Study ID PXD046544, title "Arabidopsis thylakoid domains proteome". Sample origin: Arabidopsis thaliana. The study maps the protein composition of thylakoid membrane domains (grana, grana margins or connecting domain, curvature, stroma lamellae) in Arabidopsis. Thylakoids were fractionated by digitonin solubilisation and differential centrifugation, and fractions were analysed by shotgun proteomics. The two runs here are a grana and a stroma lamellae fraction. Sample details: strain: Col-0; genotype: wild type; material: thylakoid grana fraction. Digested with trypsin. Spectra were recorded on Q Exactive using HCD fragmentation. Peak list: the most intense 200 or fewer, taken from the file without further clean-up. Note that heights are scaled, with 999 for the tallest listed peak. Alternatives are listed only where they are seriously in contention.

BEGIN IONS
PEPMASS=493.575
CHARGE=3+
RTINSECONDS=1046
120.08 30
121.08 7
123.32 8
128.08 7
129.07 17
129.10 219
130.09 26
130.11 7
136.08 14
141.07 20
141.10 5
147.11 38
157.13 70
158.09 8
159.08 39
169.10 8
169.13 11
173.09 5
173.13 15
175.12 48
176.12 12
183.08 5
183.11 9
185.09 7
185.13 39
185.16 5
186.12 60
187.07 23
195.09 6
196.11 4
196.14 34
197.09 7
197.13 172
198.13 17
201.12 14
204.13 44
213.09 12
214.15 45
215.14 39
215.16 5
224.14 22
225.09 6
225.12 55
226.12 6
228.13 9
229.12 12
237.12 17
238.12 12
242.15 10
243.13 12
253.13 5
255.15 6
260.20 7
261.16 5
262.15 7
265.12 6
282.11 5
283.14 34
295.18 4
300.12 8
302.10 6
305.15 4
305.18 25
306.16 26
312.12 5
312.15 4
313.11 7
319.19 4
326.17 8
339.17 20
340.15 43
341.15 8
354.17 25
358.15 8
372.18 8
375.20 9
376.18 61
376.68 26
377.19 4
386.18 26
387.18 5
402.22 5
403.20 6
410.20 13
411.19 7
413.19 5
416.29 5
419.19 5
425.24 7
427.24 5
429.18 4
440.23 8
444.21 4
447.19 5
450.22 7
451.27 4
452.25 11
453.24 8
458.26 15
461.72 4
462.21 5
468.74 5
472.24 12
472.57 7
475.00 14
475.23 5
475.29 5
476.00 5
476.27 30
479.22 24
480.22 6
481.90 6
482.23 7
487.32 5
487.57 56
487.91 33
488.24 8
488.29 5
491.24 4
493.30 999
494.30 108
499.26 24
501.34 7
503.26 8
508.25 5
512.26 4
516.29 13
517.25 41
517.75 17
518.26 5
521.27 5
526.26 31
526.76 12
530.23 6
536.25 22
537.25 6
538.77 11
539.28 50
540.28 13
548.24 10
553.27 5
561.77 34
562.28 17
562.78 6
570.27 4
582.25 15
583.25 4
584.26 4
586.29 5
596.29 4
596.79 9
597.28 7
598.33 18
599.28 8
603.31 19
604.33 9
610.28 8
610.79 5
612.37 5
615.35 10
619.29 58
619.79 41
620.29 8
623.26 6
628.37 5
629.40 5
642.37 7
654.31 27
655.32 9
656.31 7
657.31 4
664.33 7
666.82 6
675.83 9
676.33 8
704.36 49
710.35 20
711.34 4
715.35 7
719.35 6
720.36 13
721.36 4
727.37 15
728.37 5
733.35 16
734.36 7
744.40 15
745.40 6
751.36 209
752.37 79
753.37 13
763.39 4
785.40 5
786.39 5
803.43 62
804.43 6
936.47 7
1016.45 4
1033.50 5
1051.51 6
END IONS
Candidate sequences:
1. QLDAS(+27.99)GKPDSFTGK	fairly high, 90%
Mods: formylation on S5; Formula: C63H99N17O24; Monoisotopic mass: 1477.7049 Da; Share of listed intensity explained: 39%; Backbone bonds with an ion: 13 of 13; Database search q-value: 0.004; Taxon: Arabidopsis thaliana; Measured neutral mass: 1477.703 Da
Peak assignments: 147.11 is y1+; 204.13 is y2+; 305.18 is y3+; 452.25 is y4+; 539.28 is y5+; 654.31 is y6+; 751.36 is y7+; 376.18 is y7++; 440.23 is y8++; 936.47 is y9+; 468.74 is y9++; 1051.51 is y10+; 526.26 is y10++; 561.77 is y11++; 619.29 is y12++; 675.83 is y13++; 242.15 is b2+; 129.10 is y1-H2O+; 130.09 is y1-NH3+; 186.12 is y2-H2O+; 521.27 is y5-H2O+; 733.35 is y7-H2O+; 1033.50 is y10-H2O+; 517.25 is y10-H2O++; 610.28 is y12-H2O++; 224.14 is b2-H2O+; 225.12 is b2-NH3+; 339.17 is b3-H2O+; 340.15 is b3-NH3+; 410.20 is b4-H2O+; 411.19 is b4-NH3+; 582.25 is b6-H2O+; 710.35 is b7-H2O+; 461.72 is b9-H2O++; 462.21 is b9-NH3++; 214.15 is a2+; 487.57 is precursor-H2O+++; 282.11 is int PDS-H2O; 300.12 is int PDS; 302.10 is int DAS(+27.99); 447.19 is int PDSF; 548.24 is int PDSFT; 120.08 is imm(F); 121.08 is imm(F) iso1; 130.11 is y1-H2O+ iso1; 215.16 is a2+ iso1; 226.12 is b2-NH3+ iso1; 341.15 is b3-NH3+ iso1; 376.68 is y7++ iso1; 377.19 is y7++ iso2; 487.91 is precursor-H2O+++ iso1; 517.75 is y10-H2O++ iso1; 518.26 is y10-H2O++ iso2; 526.76 is y10++ iso1; 540.28 is y5+ iso1; 562.28 is y11++ iso1; 562.78 is y11++ iso2; 583.25 is b6-H2O+ iso1; 610.79 is y12-H2O++ iso1; 619.79 is y12++ iso1; 620.29 is y12++ iso2; 655.32 is y6+ iso1; 656.31 is y6+ iso2; 676.33 is y13++ iso1; 711.34 is b7-H2O+ iso1; 734.36 is y7-H2O+ iso1; 752.37 is y7+ iso1; 753.37 is y7+ iso2